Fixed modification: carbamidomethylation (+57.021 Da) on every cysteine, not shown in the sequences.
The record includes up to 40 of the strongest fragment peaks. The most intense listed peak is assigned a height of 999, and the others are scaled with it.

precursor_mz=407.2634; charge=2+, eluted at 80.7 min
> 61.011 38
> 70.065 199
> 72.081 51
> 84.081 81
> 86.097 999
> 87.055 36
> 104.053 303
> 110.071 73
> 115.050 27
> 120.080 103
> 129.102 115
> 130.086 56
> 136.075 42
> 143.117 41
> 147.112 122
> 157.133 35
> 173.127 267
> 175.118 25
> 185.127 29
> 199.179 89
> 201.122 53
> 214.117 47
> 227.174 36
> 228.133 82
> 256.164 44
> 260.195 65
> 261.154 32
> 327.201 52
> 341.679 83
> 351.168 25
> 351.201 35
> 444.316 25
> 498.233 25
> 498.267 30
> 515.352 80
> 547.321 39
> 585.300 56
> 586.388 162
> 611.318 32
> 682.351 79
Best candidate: GGLAAALLK [very high]
Modifications: none
Elemental formula: C37H68N10O10
Precursor mass error: +0.3 ppm
Share of listed intensity explained: 57%
Protein's organism: Sparus aurata
Neutral mass: 812.512 Da
Order not shown by the fragments: A6-L7
Ions assigned: 86.097 (Imm-L/I); 586.388 (y6); 147.112 (y1); 129.102 (y1-H2O); 199.179 (LL-CO internal); 228.133 (b3); 84.081 (Imm-K-NH3); 515.352 (y5); 260.195 (y2); 130.086 (y1-NH3); 327.201 (LAAA internal); 214.117 (AAA internal); 256.164 (LAA internal); 87.055 (a2); 227.174 (LL internal); 157.133 (LA-CO internal); 185.127 (LA internal); 115.050 (b2); 444.316 (y4)
Probably mixed in: MPSFGFK (2+), giving 351.201 (y3); 498.267 (y4); 585.300 (y5); 682.351 (y6)

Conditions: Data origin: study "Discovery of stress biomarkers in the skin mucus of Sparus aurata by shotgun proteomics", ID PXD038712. Material from Sparus aurata was analysed. Experimental condition: material: skin mucus; treatment: hypoxia. Proteolysis was carried out with trypsin. The mass spectrometer used for acquisition was Q Exactive.